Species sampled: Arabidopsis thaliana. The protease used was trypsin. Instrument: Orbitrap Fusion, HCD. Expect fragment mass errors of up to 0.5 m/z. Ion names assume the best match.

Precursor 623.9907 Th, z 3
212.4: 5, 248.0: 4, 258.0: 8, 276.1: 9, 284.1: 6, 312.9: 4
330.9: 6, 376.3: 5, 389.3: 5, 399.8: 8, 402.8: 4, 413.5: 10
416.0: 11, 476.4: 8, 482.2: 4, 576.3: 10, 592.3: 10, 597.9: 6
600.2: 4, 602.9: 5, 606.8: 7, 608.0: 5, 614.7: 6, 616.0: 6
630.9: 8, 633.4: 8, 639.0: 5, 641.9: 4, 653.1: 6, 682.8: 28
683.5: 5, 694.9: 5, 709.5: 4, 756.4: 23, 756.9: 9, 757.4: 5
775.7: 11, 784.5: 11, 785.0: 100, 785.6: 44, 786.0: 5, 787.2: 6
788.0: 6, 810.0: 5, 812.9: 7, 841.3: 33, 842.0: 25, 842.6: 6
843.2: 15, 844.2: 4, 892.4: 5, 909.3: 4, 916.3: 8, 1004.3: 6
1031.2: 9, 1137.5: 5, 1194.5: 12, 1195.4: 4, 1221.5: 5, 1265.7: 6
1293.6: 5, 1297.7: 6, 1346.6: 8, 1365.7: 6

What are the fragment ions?
276.1 y2; 576.3 y9^2+; 1265.7 y10; 633.4 y10^2+; 682.8 y11^2+; 756.4 y12^2+; 785.0 y13^2+; 841.3 y14^2+; 258.0 y2-H2O; 1346.6 y11-H2O; 284.1 b3-H2O

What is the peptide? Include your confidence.
STLGFVDLLRDDYVEK [99%]

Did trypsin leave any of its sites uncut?
Number missed: 1, directly after R10.

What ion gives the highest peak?
At m/z 785.0 the ion is y13^2+, which denotes the last 13 residues (GFVDLLRDDYVEK), charge 2+.

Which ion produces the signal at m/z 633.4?
The ion y10^2+ gives the peak at m/z 633.4; it corresponds to the last 10 residues (DLLRDDYVEK), charge 2+.

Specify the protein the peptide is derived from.
Ribulose bisphosphate carboxylase large chain (rbcL, O03042), residues 341 to 356.